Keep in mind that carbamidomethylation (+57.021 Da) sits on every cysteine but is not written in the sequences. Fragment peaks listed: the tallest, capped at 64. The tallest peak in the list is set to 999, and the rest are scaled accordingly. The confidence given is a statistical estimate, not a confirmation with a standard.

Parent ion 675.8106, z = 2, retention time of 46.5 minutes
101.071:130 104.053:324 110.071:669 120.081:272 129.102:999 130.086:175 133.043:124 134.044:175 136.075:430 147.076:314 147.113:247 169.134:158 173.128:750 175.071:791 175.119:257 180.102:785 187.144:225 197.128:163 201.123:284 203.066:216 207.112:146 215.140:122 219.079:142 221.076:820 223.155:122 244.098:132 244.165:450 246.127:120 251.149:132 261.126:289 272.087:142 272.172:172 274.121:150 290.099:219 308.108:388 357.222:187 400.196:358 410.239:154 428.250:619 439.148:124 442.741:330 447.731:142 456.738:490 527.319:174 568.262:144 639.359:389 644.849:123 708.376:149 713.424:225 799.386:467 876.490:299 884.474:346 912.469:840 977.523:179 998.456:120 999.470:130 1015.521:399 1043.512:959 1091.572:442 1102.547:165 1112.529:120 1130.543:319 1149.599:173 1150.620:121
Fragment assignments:
m/z 101.071: immonium Q
m/z 104.053: immonium M
m/z 133.043: immonium C(cam)
m/z 134.044: y1
m/z 173.128: a2
m/z 201.123: b2
m/z 203.066: y2-18
m/z 221.076: y2
m/z 290.099: y3-18
m/z 308.108: y3
m/z 357.222: b3
m/z 400.196: b7^2+
m/z 439.148: y4
m/z 447.731: b8-18^2+
m/z 456.738: b8^2+
m/z 639.359: b6
m/z 799.386: b7
m/z 884.474: a8
m/z 912.469: b8
m/z 1015.521: a9
m/z 1043.512: b9
m/z 1102.547: a10
m/z 1112.529: b10-18
m/z 1130.543: b10
Candidate: SLRGPQCLMSSD
Match confidence: 0.99
Formula: C53H91N17O20S2 | Theoretical neutral mass: 1349.6068 Da | Error: -0.1 ppm | Matched intensity: 44% | Backbone bonds with an ion: 8 of 11 | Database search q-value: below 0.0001 | Protein match: UDP-N-acetylglucosamine diphosphorylase (100118725, A0A7M7G7M0) | Location: 464-475 | Protein's organism: Nasonia vitripennis | Neutral mass: 1349.607 Da | Order taken from the database: S1-L2, G4-Q6
Probable second peptide in the scan: IM(+15.99)NTYSVVPSPK (2+), giving y1 147.113, y2 244.165, b2 261.126, y4 428.250, y5 527.319, y9 977.523, y10 1091.572

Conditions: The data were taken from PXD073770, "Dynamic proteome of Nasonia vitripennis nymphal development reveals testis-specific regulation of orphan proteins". The sample was taken from Nasonia vitripennis. The protease here was trypsin. Mass spectrometer used: Q Exactive HF.